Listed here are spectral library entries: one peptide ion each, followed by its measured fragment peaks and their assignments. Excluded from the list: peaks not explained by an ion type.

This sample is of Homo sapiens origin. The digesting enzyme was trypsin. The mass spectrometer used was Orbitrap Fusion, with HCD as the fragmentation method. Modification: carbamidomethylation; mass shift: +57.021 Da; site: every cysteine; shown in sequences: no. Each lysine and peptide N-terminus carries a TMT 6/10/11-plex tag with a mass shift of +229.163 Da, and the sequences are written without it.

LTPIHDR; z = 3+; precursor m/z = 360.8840
110.071:51 = imm(H)
112.087:3 = imm(R-17)
158.092:6 = y1-17
175.119:53 = y1
214.106:11 = y3(2+)
230.170:25 = intact tag
251.151:3 = IH internal
253.093:12 = HD internal
273.119:4 = y2-17
290.145:19 = y2
315.259:16 = a1
319.174:2 = y5(2+)
343.254:48 = b1
409.194:2 = y3-18
410.177:8 = y3-17
416.307:11 = a2
426.291:17 = b2-18
427.204:47 = y3
444.302:100 = b2
540.289:11 = y4
626.446:4 = a4
637.342:6 = y5
654.440:3 = b4
Reliability: 99%

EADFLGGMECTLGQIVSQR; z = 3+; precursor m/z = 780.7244
102.055:5 = imm(E)
104.053:25 = imm(M)
120.081:6 = imm(F)
133.043:6 = imm(C(cam))
175.119:15 = y1
186.087:4 = GQ internal
189.069:4 = GM internal
230.170:11 = intact tag
261.090:9 = ME internal
299.171:6 = LGQ internal
303.177:5 = y2
373.183:5 = y3-17
375.133:5 = GGME internal
390.209:44 = y3
489.277:30 = y4
545.276:26 = b3
585.334:9 = y5-17
602.363:18 = y5
692.345:45 = b4
730.421:15 = y6
770.415:9 = y7-17
787.442:100 = y7
805.430:40 = b5
862.451:23 = b6
900.527:38 = y8
919.473:98 = b7
1001.574:27 = y9
1022.516:8 = a8
1050.512:34 = b8
1151.563:4 = a9
1161.604:25 = y10
1179.554:28 = b9
1290.644:13 = y11
1339.580:4 = b10
1340.581:6 = b10 M+1
1422.628:6 = b11-18
1423.622:6 = b11-18 M+1
1440.633:6 = b11
Reliability: 99%

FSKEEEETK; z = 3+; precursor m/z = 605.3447
230.170:100 = intact tag
376.275:34 = y1
377.238:21 = b1
411.268:10 = b3(2+)
475.789:18 = b4(2+)
477.325:16 = y2
540.311:28 = b5(2+)
599.342:51 = precursor-18(3+)
669.353:25 = b7(2+)
675.877:11 = y7(2+)
719.396:42 = y8(2+)
735.409:28 = y4
864.451:15 = y5
Reliability: 99%

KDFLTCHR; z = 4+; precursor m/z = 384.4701
110.071:12 = imm(H)
112.087:2 = imm(R-17)
120.081:13 = imm(F)
133.043:4 = imm(C(cam))
156.592:2 = y2(2+)
158.092:3 = y1-17
175.119:17 = y1
228.094:2 = y3-17(2+)
230.170:11 = intact tag
278.126:1 = y4-18(2+)
294.167:1 = y2-18
294.217:3 = b1(2+)
295.151:4 = y2-17
298.096:4 = CH internal
312.178:11 = y2
351.731:100 = b2(2+)
425.265:32 = b3(2+)
455.181:3 = y3-17
472.208:18 = y3
481.807:6 = b4(2+)
523.326:3 = b5-18(2+)
555.244:2 = y4-18
556.229:2 = y4-17
573.256:15 = y4
686.342:2 = y5
Reliability: 99%

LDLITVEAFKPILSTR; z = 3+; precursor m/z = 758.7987
120.081:9 = imm(F)
175.119:38 = y1
230.170:76 = intact tag
315.259:14 = a1
343.254:28 = b1
363.199:8 = y3
458.281:79 = b2
476.284:7 = y4
522.342:15 = y7(2+)
571.365:46 = b3
595.878:15 = y8(2+)
631.395:63 = y9(2+)
669.392:12 = y6-17
684.450:51 = b4
686.420:81 = y6
695.916:17 = y10(2+)
752.799:30 = precursor-18(3+)
767.488:16 = b5-18
785.497:40 = b5
794.990:100 = b10(2+)
852.517:21 = y13(2+)
853.020:30 = y13(2+) M+1
866.556:12 = b6-18
884.566:19 = b6
900.058:18 = b12(2+)
909.059:54 = y14(2+)
956.602:15 = b13(2+)
966.573:35 = y15(2+)
1000.117:9 = b14(2+)
1013.610:34 = b7
1042.136:9 = b15-17(2+)
1043.679:17 = y7
1050.631:20 = b15(2+)
1084.641:17 = b8
1173.720:7 = y8-17
1190.746:18 = y8
1231.712:7 = b9
1261.785:20 = y9
1390.830:22 = y10
1590.942:17 = y12
Reliability: 99%